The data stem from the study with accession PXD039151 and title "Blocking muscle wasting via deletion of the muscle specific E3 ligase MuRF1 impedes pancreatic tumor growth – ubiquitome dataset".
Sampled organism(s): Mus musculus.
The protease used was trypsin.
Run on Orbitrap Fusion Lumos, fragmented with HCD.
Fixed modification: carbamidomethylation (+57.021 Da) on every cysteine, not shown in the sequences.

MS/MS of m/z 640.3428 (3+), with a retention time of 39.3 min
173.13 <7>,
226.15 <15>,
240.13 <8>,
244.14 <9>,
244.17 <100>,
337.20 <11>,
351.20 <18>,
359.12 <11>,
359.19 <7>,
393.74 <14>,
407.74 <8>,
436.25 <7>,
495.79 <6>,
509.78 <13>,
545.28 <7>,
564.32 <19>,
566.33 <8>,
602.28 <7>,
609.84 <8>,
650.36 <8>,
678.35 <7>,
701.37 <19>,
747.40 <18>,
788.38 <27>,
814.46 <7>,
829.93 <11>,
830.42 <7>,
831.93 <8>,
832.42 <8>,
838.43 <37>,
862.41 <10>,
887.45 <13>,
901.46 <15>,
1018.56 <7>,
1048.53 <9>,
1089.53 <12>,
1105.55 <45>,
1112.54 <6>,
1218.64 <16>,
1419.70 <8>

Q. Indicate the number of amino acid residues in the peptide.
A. The peptide has 17 residues.

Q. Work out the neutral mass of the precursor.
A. 1918.007 Da, obtained as 3 × (m/z − 1.00728).

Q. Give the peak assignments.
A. y2 (244.17) | y3 (359.19) | y5 (602.28) | y7 (788.38) | y8 (901.46) | y9 (1048.53) | y10 (1105.55) | y11 (1218.64) | y12^2 (678.35) | y15^2 (831.93) | b5 (564.32) | b6 (701.37) | b6^2 (351.20) | b7 (814.46) | b7^2 (407.74) | b8^2 (436.25) | b9 (1018.56) | b9^2 (509.78) | b10^2 (566.33) | b11^2 (609.84) | b15^2 (838.43) | y2-H2O (226.15) | y16-NH3^2 (887.45) | b2-NH3 (240.13) | b12-H2O^2 (650.36) | b15-NH3^2 (829.93) | int. QDD (359.12)

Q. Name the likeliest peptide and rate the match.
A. {"KQLGHHIGFLSVQDDPK": "very high"}

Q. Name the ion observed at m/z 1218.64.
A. That's y11 at m/z 1218.64, in other words the last 11 residues (IGFLSVQDDPK), charge 1+.

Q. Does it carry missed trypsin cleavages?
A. 1, on the C-terminal side of K1.

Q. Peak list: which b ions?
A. b5, b6, b7, b8, b9, b10, b11 and b15.

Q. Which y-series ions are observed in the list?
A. y2, y3, y5, y7, y8, y9, y10, y11, y12 and y15.